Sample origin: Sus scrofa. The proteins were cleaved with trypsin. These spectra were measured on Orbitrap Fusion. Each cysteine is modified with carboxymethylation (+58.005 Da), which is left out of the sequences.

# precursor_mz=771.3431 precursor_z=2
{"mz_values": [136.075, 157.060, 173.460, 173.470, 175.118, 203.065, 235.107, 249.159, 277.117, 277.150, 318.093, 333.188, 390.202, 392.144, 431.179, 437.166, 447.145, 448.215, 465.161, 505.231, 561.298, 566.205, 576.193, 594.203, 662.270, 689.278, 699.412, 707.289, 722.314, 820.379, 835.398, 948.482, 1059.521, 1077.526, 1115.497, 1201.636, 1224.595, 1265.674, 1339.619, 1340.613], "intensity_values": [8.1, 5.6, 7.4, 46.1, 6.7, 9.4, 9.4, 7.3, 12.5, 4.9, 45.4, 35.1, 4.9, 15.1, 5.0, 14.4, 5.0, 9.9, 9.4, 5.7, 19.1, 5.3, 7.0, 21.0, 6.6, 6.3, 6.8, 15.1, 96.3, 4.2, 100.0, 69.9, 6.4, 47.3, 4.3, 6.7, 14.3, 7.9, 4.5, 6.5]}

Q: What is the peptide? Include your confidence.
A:
1) SDDFELLCLDGTR [very strong, 99%]

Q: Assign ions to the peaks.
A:
175.118 y1 +R
333.188 y3 +GT
448.215 y4 +D
561.298 y5 +L
722.314 y6 +C
835.398 y7 +L
948.482 y8 +L
1077.526 y9 +E
1224.595 y10 +F
1339.619 y11 +D
203.065 b2 +SD
318.093 b3 +D
465.161 b4 +F
594.203 b5 +E
707.289 b6 +L
820.379 b7 +L
1059.521 y9-H2O
576.193 b5-H2O
689.278 b6-H2O
437.166 a4
566.205 a5
277.117 int FE
390.202 int FEL
392.144 int DFE
505.231 int DFEL
1340.613 y11 iso1

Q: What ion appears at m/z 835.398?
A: m/z 835.398: y7, the last 7 residues (LCLDGTR), charge 1+.